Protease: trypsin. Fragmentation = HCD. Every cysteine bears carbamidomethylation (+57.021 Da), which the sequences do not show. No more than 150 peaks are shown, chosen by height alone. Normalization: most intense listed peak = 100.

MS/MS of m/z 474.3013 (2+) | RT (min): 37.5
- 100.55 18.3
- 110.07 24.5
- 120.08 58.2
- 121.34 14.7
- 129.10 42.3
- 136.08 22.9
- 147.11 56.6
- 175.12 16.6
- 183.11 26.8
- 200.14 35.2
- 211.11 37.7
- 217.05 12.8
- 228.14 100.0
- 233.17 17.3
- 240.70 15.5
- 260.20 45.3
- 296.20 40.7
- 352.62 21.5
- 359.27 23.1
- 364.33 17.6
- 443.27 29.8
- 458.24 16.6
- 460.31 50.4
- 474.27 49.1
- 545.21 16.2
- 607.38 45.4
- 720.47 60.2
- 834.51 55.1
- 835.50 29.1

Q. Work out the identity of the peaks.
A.
147.11: y1 +K
260.20: y2 +I
359.27: y3 +V
460.31: y4 +T
607.38: y5 +F
720.47: y6 +I
834.51: y7 +N
228.14: b2 +LN
129.10: y1-18
211.11: b2-17
200.14: a2
120.08: imm F

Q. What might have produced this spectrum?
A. LNIFTVIK - 0.99

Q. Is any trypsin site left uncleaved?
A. There are none.

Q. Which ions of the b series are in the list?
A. b2.

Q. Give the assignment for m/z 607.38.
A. m/z 607.38 is due to y5, that is, the last 5 residues (FTVIK), charge 1+.